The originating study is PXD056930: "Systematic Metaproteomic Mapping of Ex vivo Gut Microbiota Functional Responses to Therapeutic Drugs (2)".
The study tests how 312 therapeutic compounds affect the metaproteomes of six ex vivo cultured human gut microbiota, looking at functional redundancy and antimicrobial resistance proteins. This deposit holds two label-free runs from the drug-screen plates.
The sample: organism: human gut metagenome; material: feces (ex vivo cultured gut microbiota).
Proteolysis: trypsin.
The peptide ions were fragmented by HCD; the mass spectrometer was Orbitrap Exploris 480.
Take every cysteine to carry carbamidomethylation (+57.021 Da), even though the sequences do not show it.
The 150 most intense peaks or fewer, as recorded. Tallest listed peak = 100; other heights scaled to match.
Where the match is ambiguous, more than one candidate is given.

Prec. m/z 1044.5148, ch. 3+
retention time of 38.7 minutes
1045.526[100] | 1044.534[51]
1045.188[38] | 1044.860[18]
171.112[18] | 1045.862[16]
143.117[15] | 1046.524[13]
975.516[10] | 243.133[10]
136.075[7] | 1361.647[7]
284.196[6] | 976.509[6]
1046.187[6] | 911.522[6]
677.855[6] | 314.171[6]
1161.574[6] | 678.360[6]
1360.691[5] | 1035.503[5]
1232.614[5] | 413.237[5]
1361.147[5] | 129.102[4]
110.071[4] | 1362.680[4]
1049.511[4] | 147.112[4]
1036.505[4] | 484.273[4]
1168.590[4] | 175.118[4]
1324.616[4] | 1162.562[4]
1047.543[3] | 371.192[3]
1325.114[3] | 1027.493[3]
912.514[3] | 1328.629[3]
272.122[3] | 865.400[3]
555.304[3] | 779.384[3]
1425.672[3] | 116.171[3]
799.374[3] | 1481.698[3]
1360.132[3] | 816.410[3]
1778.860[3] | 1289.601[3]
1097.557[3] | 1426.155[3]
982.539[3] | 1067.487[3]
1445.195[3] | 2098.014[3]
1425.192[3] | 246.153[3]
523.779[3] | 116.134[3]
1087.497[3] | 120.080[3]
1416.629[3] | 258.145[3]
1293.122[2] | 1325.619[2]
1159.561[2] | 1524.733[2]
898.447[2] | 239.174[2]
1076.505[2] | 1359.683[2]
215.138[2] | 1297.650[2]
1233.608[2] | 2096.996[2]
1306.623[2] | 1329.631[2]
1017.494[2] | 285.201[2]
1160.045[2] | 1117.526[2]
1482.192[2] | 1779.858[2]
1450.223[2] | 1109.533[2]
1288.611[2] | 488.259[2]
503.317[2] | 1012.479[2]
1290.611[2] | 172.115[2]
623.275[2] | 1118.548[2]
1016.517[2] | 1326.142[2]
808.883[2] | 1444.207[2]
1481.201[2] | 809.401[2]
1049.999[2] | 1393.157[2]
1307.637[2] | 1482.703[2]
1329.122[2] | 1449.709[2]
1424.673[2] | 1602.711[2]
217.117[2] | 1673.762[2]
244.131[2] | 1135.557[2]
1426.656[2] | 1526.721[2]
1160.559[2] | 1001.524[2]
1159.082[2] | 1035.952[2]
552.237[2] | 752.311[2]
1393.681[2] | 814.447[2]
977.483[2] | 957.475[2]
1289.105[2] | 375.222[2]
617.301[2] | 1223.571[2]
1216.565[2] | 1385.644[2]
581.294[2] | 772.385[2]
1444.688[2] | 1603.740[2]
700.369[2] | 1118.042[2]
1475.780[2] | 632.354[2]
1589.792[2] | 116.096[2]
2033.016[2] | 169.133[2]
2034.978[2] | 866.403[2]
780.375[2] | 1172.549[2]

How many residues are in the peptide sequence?
Peptide length = 28 residues.

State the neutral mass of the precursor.
Mass (neutral) 3130.523 Da, computed as (m/z − 1.00728) × 3.

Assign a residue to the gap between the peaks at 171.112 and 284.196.
Delta = 113.084; match: leucine or isoleucine (L/I) (residue mass 113.084).

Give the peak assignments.
b2	171.112
a2	143.117
y8	975.516
internal IE	243.133
immonium Y	136.075
b3	284.196
internal IEA	314.171
y10	1161.574
b10	1035.503
y11	1232.614
b4	413.237
y1-H2O	129.102
immonium H	110.071
y1	147.112
b10 13C	1036.505
b5	484.273
y23^2	1324.616
y23^2 13C	1325.114
internal EAA	272.122
b6	555.304
y6	779.384
b8	799.374
y26^2 13C	1481.698
y24^2	1360.132
y18 13C	2098.014
y9^2	523.779
immonium F	120.080
y2-H2O	258.145
y23^2 13C2	1325.619
y13	1524.733
b9	898.447
b13	1359.683
internal IE-CO	215.138
y12-CH4SO	1297.650
y11 13C	1233.608
y18	2096.996
b10-H2O	1017.494
b3 13C	285.201
y19^2	1117.526
y26^2 13C2	1482.192
y8^2	488.259
y4	503.317
b2 13C	172.115
y26^2	1481.201
y26^2 13C3	1482.703
y25^2	1424.673
y3	375.222
y10^2	581.294
internal PVM(ox)EKV	700.369
y5	632.354
b15-H2O	1589.792
y18-CH4SO	2033.016

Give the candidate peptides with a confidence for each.
AVIEAAEDVHPLNFTYEADAPVM(ox)EKVEK
Estimated confidence: 0.99

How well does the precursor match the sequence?
Taking 1044.5129 as the calculated m/z, the error equals +1.8 ppm.

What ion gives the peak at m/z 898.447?
You are looking at b9 at m/z 898.447, which corresponds to the first 9 residues (AVIEAAEDV), charge 1+.

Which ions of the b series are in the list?
b2, b3, b4, b5, b6, b8, b9, b10 and b13.